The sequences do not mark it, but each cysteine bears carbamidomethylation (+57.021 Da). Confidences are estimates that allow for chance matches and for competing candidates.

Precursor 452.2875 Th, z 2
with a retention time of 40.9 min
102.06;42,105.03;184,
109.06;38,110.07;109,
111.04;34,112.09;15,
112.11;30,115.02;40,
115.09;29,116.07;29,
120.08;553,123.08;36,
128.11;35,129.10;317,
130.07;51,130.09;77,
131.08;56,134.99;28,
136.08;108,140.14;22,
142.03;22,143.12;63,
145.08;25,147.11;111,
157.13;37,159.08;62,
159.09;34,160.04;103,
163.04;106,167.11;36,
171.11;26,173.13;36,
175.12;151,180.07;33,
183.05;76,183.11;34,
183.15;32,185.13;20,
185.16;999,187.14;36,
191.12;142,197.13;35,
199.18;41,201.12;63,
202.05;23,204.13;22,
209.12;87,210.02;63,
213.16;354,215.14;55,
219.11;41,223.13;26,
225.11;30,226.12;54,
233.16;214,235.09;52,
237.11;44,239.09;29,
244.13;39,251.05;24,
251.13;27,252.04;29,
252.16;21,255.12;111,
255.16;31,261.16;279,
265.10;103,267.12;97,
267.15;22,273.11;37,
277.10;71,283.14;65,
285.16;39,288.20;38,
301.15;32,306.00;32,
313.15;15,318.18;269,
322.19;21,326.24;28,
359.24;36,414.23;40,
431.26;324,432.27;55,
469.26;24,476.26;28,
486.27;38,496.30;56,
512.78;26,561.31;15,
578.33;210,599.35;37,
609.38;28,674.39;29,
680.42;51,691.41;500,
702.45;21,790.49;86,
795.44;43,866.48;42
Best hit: LVLFLGNK, probability 99%
Mods: none | Monoisotopic mass: 902.5589 Da | Explained intensity: 52% | Cleavages seen: 7 of 7 | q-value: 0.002 | Neutral mass: 902.560 Da
Fragment matches: [(185.16, "a2"), (120.08, "immonium F"), (691.41, "y6"), (213.16, "b2"), (431.26, "y4"), (129.10, "y1-H2O"), (261.16, "y2"), (318.18, "y3"), (578.33, "y5"), (147.11, "y1"), (790.49, "y7"), (130.09, "y1-NH3"), (143.12, "int. LG-CO"), (414.23, "y4-NH3"), (244.13, "y2-NH3"), (285.16, "int. LGN"), (301.15, "y3-NH3"), (674.39, "y6-NH3"), (326.24, "b3"), (171.11, "int. LG"), (561.31, "y5-NH3")]

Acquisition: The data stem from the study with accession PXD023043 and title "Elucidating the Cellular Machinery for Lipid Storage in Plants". The biological source of the sample is Nicotiana benthamiana. The peptides come from proteins digested with trypsin. MS/MS acquired on Q Exactive.